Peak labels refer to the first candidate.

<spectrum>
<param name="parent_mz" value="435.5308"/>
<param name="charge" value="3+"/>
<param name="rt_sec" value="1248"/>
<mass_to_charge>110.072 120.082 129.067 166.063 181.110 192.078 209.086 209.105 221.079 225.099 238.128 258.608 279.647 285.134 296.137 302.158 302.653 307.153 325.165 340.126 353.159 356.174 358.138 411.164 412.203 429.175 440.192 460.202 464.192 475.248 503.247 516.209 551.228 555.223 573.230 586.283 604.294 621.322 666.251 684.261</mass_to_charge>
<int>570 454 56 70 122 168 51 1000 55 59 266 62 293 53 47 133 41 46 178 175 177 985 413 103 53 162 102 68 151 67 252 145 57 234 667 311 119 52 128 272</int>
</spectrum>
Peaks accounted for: 110.072 -> immonium H, 120.082 -> immonium F, 181.110 -> a2, 209.105 -> b2, 221.079 -> y2, 225.099 -> internal HS, 258.608 -> y5^2+, 296.137 -> internal SAH, 302.653 -> b5^2+, 340.126 -> y3-18, 353.159 -> internal GSAH, 356.174 -> b3, 358.138 -> y3, 411.164 -> y4-18, 429.175 -> y4, 475.248 -> a4, 503.247 -> b4, 516.209 -> y5, 555.223 -> y6-18, 573.230 -> y6, 586.283 -> b5-18, 604.294 -> b5, 684.261 -> y7-17
Interpretation: AHFFTQGSAHSD (0.99)
Chemical formula: C57H77N17O19 | Precursor error: +9.5 ppm | Bonds covered: 9 of 11 | Source protein: Arylsulfatase A (ARSA, P15289) | Location: 396-407 | Protein's organism: Homo sapiens | Observed mass: 1303.571 Da | Order not fixed by the main ion series: A1-H2, S11-D12

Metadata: The specimen is from Homo sapiens. The data were collected using HCD fragmentation.